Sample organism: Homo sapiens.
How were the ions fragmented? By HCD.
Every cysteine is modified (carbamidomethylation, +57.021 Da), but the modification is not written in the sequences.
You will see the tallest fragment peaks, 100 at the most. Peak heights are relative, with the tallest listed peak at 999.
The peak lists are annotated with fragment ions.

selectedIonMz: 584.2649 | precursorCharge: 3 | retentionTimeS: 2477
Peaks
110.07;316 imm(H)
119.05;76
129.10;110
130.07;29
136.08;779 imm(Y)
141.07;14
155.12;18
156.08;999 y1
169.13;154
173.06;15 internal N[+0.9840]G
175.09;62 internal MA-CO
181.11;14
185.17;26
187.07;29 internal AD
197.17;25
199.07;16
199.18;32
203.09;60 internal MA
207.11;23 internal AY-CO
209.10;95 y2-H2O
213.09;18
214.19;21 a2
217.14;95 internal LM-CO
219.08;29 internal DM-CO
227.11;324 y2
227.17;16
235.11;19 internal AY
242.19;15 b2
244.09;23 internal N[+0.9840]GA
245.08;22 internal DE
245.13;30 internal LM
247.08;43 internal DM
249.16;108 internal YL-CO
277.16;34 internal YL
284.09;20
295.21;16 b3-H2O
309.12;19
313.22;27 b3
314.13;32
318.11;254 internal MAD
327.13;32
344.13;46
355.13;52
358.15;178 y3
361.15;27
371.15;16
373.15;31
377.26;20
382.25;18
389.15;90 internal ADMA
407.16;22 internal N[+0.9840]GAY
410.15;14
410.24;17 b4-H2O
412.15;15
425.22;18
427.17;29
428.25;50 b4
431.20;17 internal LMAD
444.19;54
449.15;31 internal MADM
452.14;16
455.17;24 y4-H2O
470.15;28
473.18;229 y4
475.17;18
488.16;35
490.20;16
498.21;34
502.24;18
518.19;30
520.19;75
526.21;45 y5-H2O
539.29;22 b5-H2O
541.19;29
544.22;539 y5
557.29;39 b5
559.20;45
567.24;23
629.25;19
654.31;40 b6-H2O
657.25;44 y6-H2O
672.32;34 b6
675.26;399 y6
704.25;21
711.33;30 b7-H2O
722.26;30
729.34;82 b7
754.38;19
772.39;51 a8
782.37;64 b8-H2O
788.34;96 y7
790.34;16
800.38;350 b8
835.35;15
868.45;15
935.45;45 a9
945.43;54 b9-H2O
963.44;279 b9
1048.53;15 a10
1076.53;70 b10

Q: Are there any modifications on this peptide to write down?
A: Yes, report deamidation on N6.

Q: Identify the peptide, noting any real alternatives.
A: KIADEN[+0.9840]GAYLMADMAH (99%)